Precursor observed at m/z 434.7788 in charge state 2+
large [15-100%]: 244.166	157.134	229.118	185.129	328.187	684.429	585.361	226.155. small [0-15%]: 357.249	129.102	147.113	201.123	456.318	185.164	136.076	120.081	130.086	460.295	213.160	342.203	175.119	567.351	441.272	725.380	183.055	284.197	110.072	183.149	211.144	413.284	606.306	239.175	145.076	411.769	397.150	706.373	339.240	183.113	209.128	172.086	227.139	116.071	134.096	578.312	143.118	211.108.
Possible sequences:
#1 ALVEVLPK, 0.99
Molecular formula: C41H73N9O11
Monoisotopic mass: 867.5430 Da
Error: +0.1 ppm
Share of listed intensity explained: 90%
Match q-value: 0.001
Order not fixed by the main ion series: A1-L2
Identified fragments:
y2	244.166
a2	157.134
int(VE)	229.118
b2	185.129
int(VEV)	328.187
y6	684.429
y5	585.361
y2-H2O	226.155
y3	357.249
y1-H2O	129.102
y1	147.113
int(VE-CO)	201.123
y4	456.318
int(LV-CO)	185.164
y1-NH3	130.086
int(LV)	213.160
int(LVE)	342.203
y5-H2O	567.351
int(LVEV)	441.272
b3	284.197
int(LP-CO)	183.149
int(LP)	211.144
y3-H2O	339.240
y2-NH3	227.139
int(VE-H2O)	211.108

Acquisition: Organisms in this study: Spodoptera frugiperda and Trichoplusia ni. Sample conditions: strain: Sf21; material: cells; extract: tryptic peptides, high pH reversed-phase prefractionated; method: MaxQuant Andromeda peak list, HCD FTMS. The proteins had been digested by trypsin. Note that fragments of known charge are reported as if singly charged.